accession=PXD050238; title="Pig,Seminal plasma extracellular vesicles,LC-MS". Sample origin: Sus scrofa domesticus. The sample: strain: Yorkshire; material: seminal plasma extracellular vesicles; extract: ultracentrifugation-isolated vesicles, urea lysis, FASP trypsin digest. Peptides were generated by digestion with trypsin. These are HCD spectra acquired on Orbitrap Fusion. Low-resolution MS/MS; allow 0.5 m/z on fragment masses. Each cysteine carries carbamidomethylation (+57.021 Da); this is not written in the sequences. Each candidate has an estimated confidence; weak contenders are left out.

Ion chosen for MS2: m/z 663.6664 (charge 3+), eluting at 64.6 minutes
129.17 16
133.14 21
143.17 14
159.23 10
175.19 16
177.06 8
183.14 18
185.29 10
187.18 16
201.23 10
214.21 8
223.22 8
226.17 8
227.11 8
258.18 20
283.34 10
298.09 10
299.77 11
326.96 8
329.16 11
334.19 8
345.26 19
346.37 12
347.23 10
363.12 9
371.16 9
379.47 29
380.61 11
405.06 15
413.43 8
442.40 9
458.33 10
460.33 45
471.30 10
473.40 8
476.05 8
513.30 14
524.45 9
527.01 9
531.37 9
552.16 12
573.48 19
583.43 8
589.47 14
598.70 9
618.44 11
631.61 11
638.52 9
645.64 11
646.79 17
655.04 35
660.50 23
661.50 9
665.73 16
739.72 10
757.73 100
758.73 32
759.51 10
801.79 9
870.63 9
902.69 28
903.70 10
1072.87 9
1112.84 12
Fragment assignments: 175.19 = y1 +R, 345.26 = y3 +AV, 460.33 = y4 +D, 573.48 = y5 +L, 870.63 = y8 +LPS, 757.73 = y14++, 143.17 = b2 +AA, 214.21 = b3 +A, 589.47 = b6 +FDL, 442.40 = y4-H2O, 458.33 = b5-H2O, 379.47 = y7++ or b8++, 660.50 = y6 or b7, 665.73 = y12++ or b13++
Ranked matches:
- AAAFDLAPCSDLPSLDAVR, probability 99%
Chemical formula: C86H137N23O29S
Intensity explained: 35%
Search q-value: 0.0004
Neutral mass: 1987.977 Da